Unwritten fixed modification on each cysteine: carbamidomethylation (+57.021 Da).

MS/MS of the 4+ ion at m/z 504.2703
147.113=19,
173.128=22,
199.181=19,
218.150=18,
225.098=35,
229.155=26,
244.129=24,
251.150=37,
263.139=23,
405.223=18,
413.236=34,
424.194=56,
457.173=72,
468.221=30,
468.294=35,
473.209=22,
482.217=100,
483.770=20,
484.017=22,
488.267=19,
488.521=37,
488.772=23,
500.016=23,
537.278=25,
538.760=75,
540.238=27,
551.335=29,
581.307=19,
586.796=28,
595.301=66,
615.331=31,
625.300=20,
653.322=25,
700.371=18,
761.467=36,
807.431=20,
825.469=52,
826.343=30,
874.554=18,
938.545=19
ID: HSAQLSSDHIIPLM[Oxidation]HLAK (0.99)
Modifications: oxidation on M14 | Monoisotopic mass: 2013.0466 Da | Explained intensity: 63% | Taxon: Homo sapiens | Stretches of unproven order: H1-S2, A3-Q4, S6-H9, P12-L13, H15-L16
Annotation: 147.113 (y1), 218.150 (y2), 468.294 (y4), 615.331 (y5), 825.469 (y7), 413.236 (y7(2+)), 938.545 (y8), 225.098 (b2), 424.194 (b4), 537.278 (b5), 482.217 (b9(2+)), 538.760 (b10(2+)), 595.301 (b11(2+)), 700.371 (b13(2+)), 761.467 (y7-64), 874.554 (y8-64), 473.209 (b9-18(2+)), 488.267 (precursor-64(4+)), 500.016 (precursor-17(4+)), 251.150 (HI internal), 488.521 (precursor-64(4+) isotope), 488.772 (precursor-64(4+) 2nd isotope)

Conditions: Material from Homo sapiens was analysed. Proteins were subjected to digestion with trypsin. Precursors were fragmented using HCD.